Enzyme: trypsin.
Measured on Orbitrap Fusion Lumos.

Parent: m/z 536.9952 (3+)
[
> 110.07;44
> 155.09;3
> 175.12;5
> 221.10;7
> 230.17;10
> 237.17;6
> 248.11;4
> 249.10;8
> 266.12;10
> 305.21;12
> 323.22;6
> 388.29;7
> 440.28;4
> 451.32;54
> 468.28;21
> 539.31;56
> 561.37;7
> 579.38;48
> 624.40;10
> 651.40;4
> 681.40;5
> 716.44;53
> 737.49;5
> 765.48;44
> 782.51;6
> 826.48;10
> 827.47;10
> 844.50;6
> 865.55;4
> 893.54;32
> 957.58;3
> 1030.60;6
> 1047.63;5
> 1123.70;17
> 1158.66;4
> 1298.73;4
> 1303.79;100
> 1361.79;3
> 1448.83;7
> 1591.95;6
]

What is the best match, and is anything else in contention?
1. [+304.2071]-YALIQHQK[+304.2071]	firm

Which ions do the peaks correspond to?
b2	539.31
y1	451.32
y3	716.44
y2	579.38
imm. H	110.07
b4	765.48
b5	893.54
b1	468.28
intact tag	305.21
internal QH	266.12
y4-17	827.47
a3	624.40
y4-18	826.48
y2-18	561.37
y4	844.50
b6	1030.60
a4	737.49
a1	440.28
b7	1158.66
a5	865.55
y5	957.58

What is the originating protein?
Transcriptional repressor CTCF (Ctcf, Q61164), residues 480 to 487.